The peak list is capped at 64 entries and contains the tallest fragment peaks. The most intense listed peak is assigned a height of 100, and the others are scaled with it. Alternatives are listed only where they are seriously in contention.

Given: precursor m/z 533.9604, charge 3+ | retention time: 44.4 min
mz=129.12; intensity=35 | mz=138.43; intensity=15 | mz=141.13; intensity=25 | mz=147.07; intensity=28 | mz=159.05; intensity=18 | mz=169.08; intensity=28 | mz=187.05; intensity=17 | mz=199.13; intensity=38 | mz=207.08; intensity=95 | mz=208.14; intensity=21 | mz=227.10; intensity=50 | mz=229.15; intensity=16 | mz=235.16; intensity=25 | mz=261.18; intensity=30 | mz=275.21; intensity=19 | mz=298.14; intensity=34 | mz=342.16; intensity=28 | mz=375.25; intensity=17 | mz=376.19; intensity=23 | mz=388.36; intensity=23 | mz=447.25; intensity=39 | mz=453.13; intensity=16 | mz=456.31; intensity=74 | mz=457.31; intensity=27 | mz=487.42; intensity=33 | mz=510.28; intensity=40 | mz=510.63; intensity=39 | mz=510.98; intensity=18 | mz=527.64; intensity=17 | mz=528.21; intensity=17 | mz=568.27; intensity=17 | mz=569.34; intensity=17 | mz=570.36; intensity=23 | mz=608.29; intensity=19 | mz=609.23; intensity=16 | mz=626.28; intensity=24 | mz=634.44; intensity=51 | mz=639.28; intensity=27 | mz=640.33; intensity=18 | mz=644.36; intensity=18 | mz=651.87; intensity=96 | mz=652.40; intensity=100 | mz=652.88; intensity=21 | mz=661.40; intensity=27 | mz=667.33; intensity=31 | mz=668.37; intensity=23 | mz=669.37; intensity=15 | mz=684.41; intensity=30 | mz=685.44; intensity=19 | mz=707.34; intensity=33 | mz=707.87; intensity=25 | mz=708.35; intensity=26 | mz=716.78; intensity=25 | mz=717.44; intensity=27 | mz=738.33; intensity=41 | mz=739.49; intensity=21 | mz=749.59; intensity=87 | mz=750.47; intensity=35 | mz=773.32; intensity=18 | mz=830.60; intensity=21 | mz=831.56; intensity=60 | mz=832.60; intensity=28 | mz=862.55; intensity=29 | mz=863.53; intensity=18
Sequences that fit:
1. APEPEDVLDFVLKK [99%]
Mass error: +2.4 ppm; Share of listed intensity explained: 35%; Bond coverage: 11 of 13
Fragment ions:
129.12 → y1-H2O
141.13 → a2
147.07 → y1
169.08 → b2
275.21 → y2
298.14 → b3
375.25 → y6²⁺
388.36 → y3
487.42 → y4
510.28 → y13³⁺
528.21 → prec-H2O³⁺
634.44 → y5
639.28 → b6
651.87 → y11²⁺
738.33 → b7
739.49 → b7+i
749.59 → y6
750.47 → y6+i
862.55 → y7
863.53 → y7+i

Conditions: The material is from Nitrosopumilus maritimus SCM1. Conditions of this sample: strain: SCM1; material: whole cells; medium: trace metal clean medium with 1 mM ammonia. Proteolytic enzyme: trypsin. The peptides were measured on Orbitrap Fusion. Fragment m/z values are accurate only to about 0.5.